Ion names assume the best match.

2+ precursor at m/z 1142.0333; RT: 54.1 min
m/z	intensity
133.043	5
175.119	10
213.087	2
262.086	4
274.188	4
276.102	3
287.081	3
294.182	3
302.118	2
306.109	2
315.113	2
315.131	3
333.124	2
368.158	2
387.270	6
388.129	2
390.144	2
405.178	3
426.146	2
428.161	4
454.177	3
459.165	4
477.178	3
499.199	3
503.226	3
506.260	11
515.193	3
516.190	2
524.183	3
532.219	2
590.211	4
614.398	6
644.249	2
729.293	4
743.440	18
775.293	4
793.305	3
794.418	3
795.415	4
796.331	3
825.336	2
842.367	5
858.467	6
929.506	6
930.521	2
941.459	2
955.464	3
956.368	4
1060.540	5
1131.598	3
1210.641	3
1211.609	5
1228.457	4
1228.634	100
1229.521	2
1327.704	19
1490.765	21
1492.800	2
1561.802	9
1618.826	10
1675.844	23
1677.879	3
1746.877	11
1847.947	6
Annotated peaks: 175.12 y1 +R, 274.19 y2 +V, 387.27 y3 +I, 614.40 y5 +NI, 743.44 y6 +E, 858.47 y7 +D, 929.51 y8 +A, 1060.54 y9 +M, 1228.63 y11 +PA, 1327.70 y12 +V, 1490.77 y13 +Y, 1561.80 y14 +A, 1618.83 y15 +G, 1675.84 y16 +G, 1746.88 y17 +A, 1847.95 y18 +T, 276.10 b3 +MGS, 793.31 b9, 956.37 b10 +Y, 1211.61 y11-NH3, 590.21 b6-H2O, 775.29 b9-H2O, 262.09 internal-C[Carbamidomethyl]T, 315.11 internal-C[Carbamidomethyl]TA-H2O, 333.12 internal-C[Carbamidomethyl]TA, 390.14 internal-C[Carbamidomethyl]TAG, 133.04 immonium C(cam)
Best candidate: MGSC[Carbamidomethyl]TAGGAYVPAMADENIIVR [99%]
PTMs: carbamidomethylation on C4
Monoisotopic mass: 2282.0494 Da
Error: +1.2 ppm
Explained intensity: 72%
Backbone bonds with an ion: 17 of 21
Organism: Homo sapiens

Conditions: The sample analysed here came from Homo sapiens. Conditions of this sample: clinical group: histologically normal; time: adult; material: monocytes; extract: basic reversed-phase peptide fractionation; method: basic reversed-phase fractionation, LTQ Orbitrap Elite; fraction: 10. Fragmentation used: HCD.